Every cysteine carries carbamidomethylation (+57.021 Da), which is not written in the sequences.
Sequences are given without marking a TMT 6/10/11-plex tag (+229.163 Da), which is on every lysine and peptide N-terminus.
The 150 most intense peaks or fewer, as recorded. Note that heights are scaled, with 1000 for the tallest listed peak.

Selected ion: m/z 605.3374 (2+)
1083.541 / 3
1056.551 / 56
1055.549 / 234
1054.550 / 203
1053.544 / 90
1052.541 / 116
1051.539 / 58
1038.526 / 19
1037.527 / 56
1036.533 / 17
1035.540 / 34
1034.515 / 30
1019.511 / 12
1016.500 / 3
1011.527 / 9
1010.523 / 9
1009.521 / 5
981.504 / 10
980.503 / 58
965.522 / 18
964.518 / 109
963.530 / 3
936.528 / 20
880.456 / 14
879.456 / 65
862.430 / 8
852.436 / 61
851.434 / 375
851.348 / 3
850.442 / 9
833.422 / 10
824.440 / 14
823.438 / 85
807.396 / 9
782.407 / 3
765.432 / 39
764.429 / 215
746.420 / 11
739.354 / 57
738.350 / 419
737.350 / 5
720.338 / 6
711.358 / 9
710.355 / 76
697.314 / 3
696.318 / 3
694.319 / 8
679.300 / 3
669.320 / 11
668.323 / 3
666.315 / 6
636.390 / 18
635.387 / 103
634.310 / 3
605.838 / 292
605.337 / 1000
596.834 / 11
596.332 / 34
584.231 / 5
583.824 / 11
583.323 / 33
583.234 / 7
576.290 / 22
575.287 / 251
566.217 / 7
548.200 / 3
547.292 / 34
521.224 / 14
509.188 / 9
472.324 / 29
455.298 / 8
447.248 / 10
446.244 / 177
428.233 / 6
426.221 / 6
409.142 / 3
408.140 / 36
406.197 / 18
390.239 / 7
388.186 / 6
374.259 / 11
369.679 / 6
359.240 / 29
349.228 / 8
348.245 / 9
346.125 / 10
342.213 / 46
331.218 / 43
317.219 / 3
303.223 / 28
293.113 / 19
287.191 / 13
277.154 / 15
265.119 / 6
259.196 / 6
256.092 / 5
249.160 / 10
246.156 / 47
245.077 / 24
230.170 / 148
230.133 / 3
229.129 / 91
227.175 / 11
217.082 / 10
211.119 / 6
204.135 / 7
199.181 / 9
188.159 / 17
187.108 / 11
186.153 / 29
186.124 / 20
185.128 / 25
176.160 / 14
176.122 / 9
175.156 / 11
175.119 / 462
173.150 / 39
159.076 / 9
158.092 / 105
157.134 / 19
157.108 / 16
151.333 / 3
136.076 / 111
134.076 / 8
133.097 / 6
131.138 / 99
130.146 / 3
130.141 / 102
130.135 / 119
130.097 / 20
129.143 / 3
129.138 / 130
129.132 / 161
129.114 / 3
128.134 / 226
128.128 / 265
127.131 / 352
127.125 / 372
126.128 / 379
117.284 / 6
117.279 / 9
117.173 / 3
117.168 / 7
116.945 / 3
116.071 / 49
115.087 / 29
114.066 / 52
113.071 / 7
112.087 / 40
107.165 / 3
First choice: TDEYLLAR [0.99]
Formula: C51[13C]4H89N12[15N]O17 | Mass error: -0.1 ppm | Backbone bonds with an ion: 7 of 7 | From protein: Disabled homolog 2 (Dab2, O88797) | Position in protein: 35-42 | Order not shown by the fragments: none
Fragment matches: imm(R-NH3) at 112.087; tag reporter at 126.128; tag reporter at 127.125; tag reporter at 127.131; tag reporter at 128.128; tag reporter at 128.134; imm(R) at 129.114; tag reporter at 129.132; tag reporter at 129.138; tag reporter at 129.143; tag reporter at 130.135; tag reporter at 130.141; tag reporter at 130.146; tag reporter at 131.138; imm(Y) at 136.076; y1-H2O at 157.108; internal-LA-CO at 157.134; y1-NH3 at 158.092; y1 at 175.119; y1 13C at 176.122; internal-LA at 185.128; internal-LL-CO at 199.181; internal-DE-CO at 217.082; internal-LL at 227.175; y2-NH3 at 229.129; y2-NH3 13C at 230.133; tag ion at 230.170; internal-DE at 245.077; y2 at 246.156; internal-YL-CO at 249.160; internal-EY-CO at 265.119; internal-YL at 277.154; internal-EY at 293.113; a1 at 303.223; b1 at 331.218; y3-NH3 at 342.213; y3 at 359.240; internal-EYL-H2O at 388.186; internal-YLL at 390.239; internal-EYL at 406.197; internal-DEY at 408.140; internal-DEY 13C at 409.142; b2-H2O at 428.233; b2 at 446.244; b2 13C at 447.248; y4-NH3 at 455.298; y4 at 472.324; internal-DEYL at 521.224; a3 at 547.292; b3 at 575.287; b3 13C at 576.290; precursor-H2O 2+ at 596.332; precursor-H2O 2+ 13C at 596.834; precursor 2+ at 605.337; precursor 2+ 13C at 605.838; y5 at 635.387; y5 13C at 636.390; a4 at 710.355; a4 13C at 711.358; b4-H2O at 720.338; b4 at 738.350; b4 13C at 739.354; y6-H2O at 746.420; y6 at 764.429; y6 13C at 765.432; a5 at 823.438; a5 13C at 824.440; b5-H2O at 833.422; b5 at 851.434; b5 13C at 852.436; y7-NH3 at 862.430; y7 at 879.456; y7 13C at 880.456; a6 at 936.528; b6 at 964.518; b6 13C at 965.522

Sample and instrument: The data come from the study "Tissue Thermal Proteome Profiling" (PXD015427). Sample: Rattus norvegicus. Digestion enzyme: trypsin. The peptide ions were fragmented by HCD; the mass spectrometer was Q Exactive.